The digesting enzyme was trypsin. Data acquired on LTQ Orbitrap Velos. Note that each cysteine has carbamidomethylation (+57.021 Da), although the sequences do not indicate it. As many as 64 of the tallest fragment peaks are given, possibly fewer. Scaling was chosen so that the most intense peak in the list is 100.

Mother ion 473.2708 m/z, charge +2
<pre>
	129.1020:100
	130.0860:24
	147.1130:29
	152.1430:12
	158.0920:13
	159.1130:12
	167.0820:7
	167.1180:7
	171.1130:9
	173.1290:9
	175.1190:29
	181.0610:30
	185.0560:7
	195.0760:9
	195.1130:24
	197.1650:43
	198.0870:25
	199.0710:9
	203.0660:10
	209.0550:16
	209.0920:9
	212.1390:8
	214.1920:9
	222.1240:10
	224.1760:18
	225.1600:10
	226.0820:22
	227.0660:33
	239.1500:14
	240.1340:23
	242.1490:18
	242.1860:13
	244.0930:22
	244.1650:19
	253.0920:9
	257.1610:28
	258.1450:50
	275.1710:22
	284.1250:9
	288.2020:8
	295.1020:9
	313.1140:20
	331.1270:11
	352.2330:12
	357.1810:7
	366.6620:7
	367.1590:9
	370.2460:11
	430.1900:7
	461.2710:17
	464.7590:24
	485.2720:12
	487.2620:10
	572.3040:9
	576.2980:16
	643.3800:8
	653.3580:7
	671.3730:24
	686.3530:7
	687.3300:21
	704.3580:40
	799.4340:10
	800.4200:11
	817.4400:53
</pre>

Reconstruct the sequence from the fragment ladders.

Given a precursor m/z of 473.2708 and a charge of 2+, the neutral mass equals 944.527 Da.

In the y series, reading runs from the C-terminus and begins at water plus a proton (19.018):
y1 147.1130: +128.0952 = K
y2 275.1710: +128.0580 = Q
y4 461.2710: +186.1000 = possibly S + V
y5 576.2980: +115.0270 = D
y6 704.3580: +128.0600 = Q
y7 817.4400: +113.0820 = L/I
The whole peptide (MH+) lies 128.09 above the last y ion, matching K

b series, N-terminal end first, starting from the mass of a proton (1.007):
b2 242.1860: +241.1787 = possibly K + L/I
b3 370.2460: +128.0600 = Q
b4 485.2720: +115.0260 = D
b5 572.3040: +87.0320 = S
b6 671.3730: +99.0690 = V
b7 799.4340: +128.0610 = Q
MH+ minus water minus the last b ion: 128.09 = K

Matched peptide: KLQDSVQK. Calculated mass: 944.529 Da. The ladders do not distinguish L from I.

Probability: 0.99
Marked peaks: 147.1130: y(1), 275.1710: y(2), 461.2710: y(4), 576.2980: y(5), 704.3580: y(6), 817.4400: y(7), 242.1860: b(2), 370.2460: b(3), 485.2720: b(4), 572.3040: b(5), 671.3730: b(6), 799.4340: b(7), 129.1020: y(1)-H2O, 130.0860: y(1)-NH3, 257.1610: y(2)-H2O, 258.1450: y(2)-NH3, 686.3530: y(6)-H2O, 687.3300: y(6)-NH3, 800.4200: y(7)-NH3, 224.1760: b(2)-H2O, 225.1600: b(2)-NH3, 352.2330: b(3)-H2O, 653.3580: b(6)-H2O, 214.1920: a(2), 643.3800: a(6), 464.7590: p-NH3(2+), 313.1140: int. QDS-H2O, 331.1270: int. QDS, 430.1900: int. QDSV